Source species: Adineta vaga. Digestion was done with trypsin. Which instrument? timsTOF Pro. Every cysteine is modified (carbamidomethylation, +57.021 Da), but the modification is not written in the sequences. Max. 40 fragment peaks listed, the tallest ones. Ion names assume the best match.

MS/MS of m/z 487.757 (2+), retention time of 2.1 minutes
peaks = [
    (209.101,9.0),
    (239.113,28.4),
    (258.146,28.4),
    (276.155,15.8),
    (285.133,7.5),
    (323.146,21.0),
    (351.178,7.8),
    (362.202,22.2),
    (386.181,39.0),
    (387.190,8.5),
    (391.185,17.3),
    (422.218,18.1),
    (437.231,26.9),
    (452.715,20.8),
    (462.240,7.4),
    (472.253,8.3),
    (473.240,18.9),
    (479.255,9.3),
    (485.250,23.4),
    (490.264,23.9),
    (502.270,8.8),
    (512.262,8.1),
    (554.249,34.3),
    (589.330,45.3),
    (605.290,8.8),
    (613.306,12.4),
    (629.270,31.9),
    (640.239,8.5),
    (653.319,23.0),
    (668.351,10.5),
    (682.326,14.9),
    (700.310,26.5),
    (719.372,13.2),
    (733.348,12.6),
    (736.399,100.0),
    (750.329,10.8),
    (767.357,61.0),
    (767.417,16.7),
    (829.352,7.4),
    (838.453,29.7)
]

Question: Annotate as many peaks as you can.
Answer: 362.20: y3 +SQK, 490.26: y4 +Q, 589.33: y5 +V, 736.40: y6 +F, 437.23: y7(2+) +H, 239.11: b2 +TH, 386.18: b3 +F, 485.25: b4 +V, 613.31: b5 +Q, 258.15: y2-NH3, 472.25: y4-H2O, 473.24: y4-NH3, 719.37: y6-NH3, 682.33: b6-H2O, 285.13: int. HF, 512.26: int. HFVQ

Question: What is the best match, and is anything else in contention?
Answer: THFVQSQK, probability 99%

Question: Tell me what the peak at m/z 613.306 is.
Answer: m/z 613.306 is b5: the first 5 residues (THFVQ), charge 1+.